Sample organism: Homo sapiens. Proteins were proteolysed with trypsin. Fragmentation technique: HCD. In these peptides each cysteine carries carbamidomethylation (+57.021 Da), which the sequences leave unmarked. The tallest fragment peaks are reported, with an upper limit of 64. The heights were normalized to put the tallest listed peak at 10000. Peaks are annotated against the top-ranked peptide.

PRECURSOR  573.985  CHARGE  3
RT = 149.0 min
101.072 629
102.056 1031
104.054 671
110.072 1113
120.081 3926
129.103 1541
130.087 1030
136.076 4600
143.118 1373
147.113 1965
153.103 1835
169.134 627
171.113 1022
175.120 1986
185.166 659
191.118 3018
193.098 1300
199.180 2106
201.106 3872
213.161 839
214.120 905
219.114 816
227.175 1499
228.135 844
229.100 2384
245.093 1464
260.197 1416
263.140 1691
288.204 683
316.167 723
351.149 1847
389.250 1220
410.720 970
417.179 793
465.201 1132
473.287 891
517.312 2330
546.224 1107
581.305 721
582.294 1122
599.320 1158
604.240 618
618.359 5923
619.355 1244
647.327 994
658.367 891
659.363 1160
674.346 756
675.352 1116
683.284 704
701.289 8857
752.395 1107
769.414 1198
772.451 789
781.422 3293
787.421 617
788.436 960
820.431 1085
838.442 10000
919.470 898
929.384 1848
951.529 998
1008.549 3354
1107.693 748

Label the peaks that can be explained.
mz,ion
101.072,imm. Q
136.076,imm. Y
175.120,y1
214.120,b2
228.135,internal-GLG
288.204,y2
389.250,y3
410.720,y7-H2O^2
517.312,y4
581.305,b6-H2O
582.294,b6-NH3
599.320,b6
618.359,y5
752.395,b8-NH3
769.414,b8
781.422,y6
820.431,y7-H2O
838.442,y7
951.529,y8
1008.549,y9

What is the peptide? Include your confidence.
VNNASLIGLGYTQTLR (prob. 0.99)

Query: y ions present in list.
y1, y2, y3, y4, y5, y6, y7, y8 and y9.

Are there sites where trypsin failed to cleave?
None present.